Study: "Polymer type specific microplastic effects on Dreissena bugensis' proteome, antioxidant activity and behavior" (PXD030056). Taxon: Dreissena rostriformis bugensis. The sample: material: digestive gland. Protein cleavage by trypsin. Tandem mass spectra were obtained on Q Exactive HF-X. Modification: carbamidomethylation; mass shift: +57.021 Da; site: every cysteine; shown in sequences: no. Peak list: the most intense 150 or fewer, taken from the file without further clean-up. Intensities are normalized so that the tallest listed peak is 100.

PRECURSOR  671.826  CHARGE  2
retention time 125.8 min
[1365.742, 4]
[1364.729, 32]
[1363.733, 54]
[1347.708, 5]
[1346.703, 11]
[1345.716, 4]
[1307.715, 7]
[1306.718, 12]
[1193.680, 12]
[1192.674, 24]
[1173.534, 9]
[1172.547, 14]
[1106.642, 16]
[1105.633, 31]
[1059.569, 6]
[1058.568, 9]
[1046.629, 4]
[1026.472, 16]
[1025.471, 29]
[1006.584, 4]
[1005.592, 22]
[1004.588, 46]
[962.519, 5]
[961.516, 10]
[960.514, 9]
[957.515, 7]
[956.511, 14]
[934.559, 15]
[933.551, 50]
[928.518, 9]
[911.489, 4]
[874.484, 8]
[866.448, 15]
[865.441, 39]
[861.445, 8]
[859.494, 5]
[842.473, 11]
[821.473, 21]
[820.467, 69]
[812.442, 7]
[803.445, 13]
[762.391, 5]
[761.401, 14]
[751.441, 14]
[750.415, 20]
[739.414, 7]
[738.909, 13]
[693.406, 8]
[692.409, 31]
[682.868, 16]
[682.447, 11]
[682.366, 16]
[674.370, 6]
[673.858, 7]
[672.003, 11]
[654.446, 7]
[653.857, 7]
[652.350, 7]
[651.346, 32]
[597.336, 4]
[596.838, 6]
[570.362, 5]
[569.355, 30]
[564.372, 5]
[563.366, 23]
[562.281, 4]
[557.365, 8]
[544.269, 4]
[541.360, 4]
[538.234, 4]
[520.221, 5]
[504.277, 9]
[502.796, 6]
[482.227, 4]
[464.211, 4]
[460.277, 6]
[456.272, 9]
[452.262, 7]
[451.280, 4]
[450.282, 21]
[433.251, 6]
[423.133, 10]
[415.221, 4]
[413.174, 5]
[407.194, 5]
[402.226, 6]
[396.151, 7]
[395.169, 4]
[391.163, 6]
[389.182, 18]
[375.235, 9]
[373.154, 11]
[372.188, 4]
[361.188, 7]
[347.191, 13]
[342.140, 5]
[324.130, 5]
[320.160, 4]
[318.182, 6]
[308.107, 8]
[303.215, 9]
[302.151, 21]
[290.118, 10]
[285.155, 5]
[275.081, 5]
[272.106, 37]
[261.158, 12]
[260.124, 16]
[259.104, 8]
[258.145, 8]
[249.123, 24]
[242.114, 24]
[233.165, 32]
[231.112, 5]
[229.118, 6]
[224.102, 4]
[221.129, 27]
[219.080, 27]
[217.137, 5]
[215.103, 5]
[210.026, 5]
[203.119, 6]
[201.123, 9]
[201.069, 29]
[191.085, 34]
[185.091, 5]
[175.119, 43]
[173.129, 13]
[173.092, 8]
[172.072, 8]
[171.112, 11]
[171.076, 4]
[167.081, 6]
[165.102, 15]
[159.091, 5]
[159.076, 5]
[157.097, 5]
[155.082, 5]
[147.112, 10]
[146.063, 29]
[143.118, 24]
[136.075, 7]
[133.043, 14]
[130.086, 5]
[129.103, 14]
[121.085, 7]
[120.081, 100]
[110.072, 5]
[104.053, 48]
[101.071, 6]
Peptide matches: {"GIFCDVFETVR": 0.99}
PTMs: only the fixed ones
Theoretical neutral mass: 1341.6387 Da
Share of listed intensity explained: 20%
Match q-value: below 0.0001
Observed mass: 1341.637 Da
Fragment annotation:
  120.081 Imm-F
  121.085 Imm-F isotope
  133.043 Imm-C(cam)
  143.118 a_2
  171.112 b_2
  175.119 y_1
  318.182 b_3
  375.235 y_3
  423.133 internal-FCD
  504.277 y_4
  651.346 y_5
  652.350 y_5 isotope
  750.415 y_6
  865.441 y_7
  866.448 y_7 isotope
  1025.471 y_8
  1026.472 y_8 isotope
  1172.547 y_9
Likely co-fragmented peptide: MSATFIGNSTAIQELFKR, charge 3, m/z 672.02; its peaks: b_2 219.080, b_3 290.118, y_2 303.215, b_4 391.163, y_3 450.282, b_5 538.234, y_4 563.366, y_5 692.409, y_6 820.467, y_7 933.551, y_8 1004.588, y_9 1105.633, y_10 1192.674, y_11 1306.718, y_12 1363.733